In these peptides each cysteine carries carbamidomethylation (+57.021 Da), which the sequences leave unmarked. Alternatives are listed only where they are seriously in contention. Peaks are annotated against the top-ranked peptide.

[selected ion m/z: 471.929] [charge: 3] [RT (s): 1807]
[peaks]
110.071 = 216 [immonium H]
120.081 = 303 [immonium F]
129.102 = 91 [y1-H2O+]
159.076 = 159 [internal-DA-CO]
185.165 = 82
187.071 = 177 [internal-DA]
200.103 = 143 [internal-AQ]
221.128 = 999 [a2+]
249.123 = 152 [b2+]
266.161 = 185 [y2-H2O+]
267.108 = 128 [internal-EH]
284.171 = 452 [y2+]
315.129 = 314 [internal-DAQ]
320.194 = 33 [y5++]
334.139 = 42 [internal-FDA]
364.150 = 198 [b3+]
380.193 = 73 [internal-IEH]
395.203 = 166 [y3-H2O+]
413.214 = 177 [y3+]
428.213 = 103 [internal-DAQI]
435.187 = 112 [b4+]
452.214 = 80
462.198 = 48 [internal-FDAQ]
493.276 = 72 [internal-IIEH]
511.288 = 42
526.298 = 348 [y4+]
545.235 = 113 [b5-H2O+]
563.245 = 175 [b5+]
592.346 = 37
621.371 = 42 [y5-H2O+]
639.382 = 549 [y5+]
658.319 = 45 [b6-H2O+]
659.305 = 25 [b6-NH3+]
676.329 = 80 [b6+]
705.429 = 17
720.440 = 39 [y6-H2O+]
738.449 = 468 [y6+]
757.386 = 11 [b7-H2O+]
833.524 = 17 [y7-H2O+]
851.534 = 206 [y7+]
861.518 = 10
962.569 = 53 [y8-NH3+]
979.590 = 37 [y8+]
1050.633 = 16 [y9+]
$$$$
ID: TFDAQIVIIEHK
How sure: 0.99
Modifications: none
Theoretical neutral mass: 1412.7664 Da
Backbone bonds with an ion: 9 of 11

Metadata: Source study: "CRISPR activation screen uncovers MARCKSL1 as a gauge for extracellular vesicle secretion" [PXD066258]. The specimen is from Homo sapiens. Digestion: trypsin. Fragmentation type: HCD.